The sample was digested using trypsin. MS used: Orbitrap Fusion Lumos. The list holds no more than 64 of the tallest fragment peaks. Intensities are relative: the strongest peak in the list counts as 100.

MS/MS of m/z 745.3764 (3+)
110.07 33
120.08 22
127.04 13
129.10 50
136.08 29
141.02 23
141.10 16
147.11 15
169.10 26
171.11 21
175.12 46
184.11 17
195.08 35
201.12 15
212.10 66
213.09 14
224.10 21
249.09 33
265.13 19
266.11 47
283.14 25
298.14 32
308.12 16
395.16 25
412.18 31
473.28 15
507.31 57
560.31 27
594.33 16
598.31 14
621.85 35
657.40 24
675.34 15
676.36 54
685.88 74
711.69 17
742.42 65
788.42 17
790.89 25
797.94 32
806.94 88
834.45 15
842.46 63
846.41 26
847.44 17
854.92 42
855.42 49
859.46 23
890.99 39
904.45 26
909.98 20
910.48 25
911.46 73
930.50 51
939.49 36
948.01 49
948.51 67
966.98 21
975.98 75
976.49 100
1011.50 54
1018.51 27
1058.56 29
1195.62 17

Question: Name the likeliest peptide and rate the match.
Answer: TPDLDAINAQHQAALDALNSR, 99%

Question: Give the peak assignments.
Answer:
y9: 930.50
y1: 175.12
Imm-H: 110.07
y10: 1058.56
y19++: 1018.51
y5: 560.31
y17++: 904.45
y8: 859.46
a2: 171.11
y11: 1195.62
y7: 788.42
y20+++: 711.69
y6: 675.34
y11++: 598.31